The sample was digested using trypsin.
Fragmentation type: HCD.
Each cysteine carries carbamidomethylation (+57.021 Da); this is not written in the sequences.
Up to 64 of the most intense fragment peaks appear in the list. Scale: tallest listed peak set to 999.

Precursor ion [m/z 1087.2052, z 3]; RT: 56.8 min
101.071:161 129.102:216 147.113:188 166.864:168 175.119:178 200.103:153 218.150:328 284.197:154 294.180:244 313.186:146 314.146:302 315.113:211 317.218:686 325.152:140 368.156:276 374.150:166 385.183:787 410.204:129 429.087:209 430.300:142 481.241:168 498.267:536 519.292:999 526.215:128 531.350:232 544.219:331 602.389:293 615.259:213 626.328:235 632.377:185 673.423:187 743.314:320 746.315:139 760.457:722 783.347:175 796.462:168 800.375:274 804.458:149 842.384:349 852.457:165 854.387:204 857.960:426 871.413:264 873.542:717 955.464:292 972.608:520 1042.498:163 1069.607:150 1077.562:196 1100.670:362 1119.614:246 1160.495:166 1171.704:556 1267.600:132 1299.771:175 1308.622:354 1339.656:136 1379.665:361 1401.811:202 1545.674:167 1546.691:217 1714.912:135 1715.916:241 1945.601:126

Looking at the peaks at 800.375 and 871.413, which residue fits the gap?
Taking the difference yields 71.038, in agreement with alanine (A), residue mass 71.037.

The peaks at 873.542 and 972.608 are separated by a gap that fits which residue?
For a gap of 99.066, the match is valine (V), with residue mass 99.068.

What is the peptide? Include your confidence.
[Carbamyl]-ANQAIQMACQSLGEPGCTQAQVLSAATIVAK 0.99

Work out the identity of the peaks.
147.113 [y1], 218.150 [y2], 317.218 [y3], 430.300 [y4], 531.350 [y5], 602.389 [y6], 673.423 [y7], 760.457 [y8], 873.542 [y9], 972.608 [y10], 1100.670 [y11], 1171.704 [y12], 1299.771 [y13], 1714.912 [y17], 857.960 [y17^2], 800.375 [b7], 871.413 [b8], 1545.674 [b14], 129.102 [y1-H2O], 783.347 [b7-NH3], 854.387 [b8-NH3], 284.197 [int(IVA)], 313.186 [int(QAI)], 314.146 [int(NQA)], 315.113 [int(PGC)], 544.219 [int(PGCTQ)], 615.259 [int(PGCTQA)], 101.071 [imm Q], 1715.916 [y17+i]

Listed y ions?
y1, y2, y3, y4, y5, y6, y7, y8, y9, y10, y11, y12, y13 and y17.

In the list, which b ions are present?
b7, b8 and b14.

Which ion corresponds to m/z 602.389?
You are looking at y6 at m/z 602.389, which corresponds to the last 6 residues (ATIVAK), charge 1+.